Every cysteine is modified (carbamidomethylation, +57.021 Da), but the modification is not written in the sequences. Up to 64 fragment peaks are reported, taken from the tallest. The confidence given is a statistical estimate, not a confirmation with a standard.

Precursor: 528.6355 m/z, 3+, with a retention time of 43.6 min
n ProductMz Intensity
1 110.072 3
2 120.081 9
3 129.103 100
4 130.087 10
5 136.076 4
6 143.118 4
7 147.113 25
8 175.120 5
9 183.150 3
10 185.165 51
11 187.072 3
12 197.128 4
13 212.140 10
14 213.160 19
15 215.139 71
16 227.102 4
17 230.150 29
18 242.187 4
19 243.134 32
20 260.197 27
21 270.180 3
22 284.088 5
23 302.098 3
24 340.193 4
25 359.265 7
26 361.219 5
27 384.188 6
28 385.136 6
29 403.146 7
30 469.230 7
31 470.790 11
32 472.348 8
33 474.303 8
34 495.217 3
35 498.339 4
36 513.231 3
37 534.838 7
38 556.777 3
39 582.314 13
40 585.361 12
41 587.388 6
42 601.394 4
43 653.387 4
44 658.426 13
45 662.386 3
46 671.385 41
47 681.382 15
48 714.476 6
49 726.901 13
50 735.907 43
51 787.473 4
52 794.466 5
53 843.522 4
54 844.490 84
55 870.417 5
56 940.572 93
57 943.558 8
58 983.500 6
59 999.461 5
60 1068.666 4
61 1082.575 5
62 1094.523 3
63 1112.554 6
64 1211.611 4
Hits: {"IEGDTKPELELVLK": 0.99}
PTMs: none | Formula: C71H122N16O24 | Calculated monoisotopic mass: 1582.8818 Da | Precursor error: +1.8 ppm | Share of listed intensity explained: 70% | Cleavages seen: 12 of 13 | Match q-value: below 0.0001 | Source protein: Small ribosomal subunit protein uS8 (rpsH, Q7MYG5) | Protein positions: 51-64 | Precursor neutral mass: 1582.885 Da | Residues the ladder does not order: G3-D4
Peak labels: y1 (147.113) | y2 (260.197) | y3 (359.265) | y4 (472.348) | y5 (601.394) | y6 (714.476) | y7 (843.522) | y8 (940.572) | y8++ (470.790) | y9 (1068.666) | y9++ (534.838) | y10++ (585.361) | y12++ (671.385) | y13++ (735.907) | b2 (243.134) | b8 (870.417) | b9 (983.500) | b10 (1112.554) | b10++ (556.777) | y1-H2O (129.103) | y1-NH3 (130.087) | y2-H2O (242.187) | y12-H2O++ (662.386) | y13-H2O++ (726.901) | a2 (215.139) | int EG (187.072) | int TK-H2O (212.140) | int PE (227.102) | int TK (230.150) | int EGD-H2O (284.088) | int EGD (302.098) | int PEL (340.193) | int EGDT (403.146) | int PELE (469.230) | int PELEL (582.314) | int PELELV (681.382)
Likely also present: LVGEALISVR/2 at m/z 528.83, with y1 (175.120) | b2 (213.160) | b3 (270.180) | y3 (361.219) | y4 (474.303) | y5 (587.388) | y6 (658.426) | y7 (787.473) | y8 (844.490) | y9 (943.558)

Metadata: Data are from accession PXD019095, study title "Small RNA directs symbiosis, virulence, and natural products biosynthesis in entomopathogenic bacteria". Organism(s): Photorhabdus laumondii. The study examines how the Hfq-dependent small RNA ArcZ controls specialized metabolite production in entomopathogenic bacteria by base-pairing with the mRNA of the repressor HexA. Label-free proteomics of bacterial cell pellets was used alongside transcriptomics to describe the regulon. Peptides were generated by digestion with trypsin. Mass spectrometer used: Q Exactive.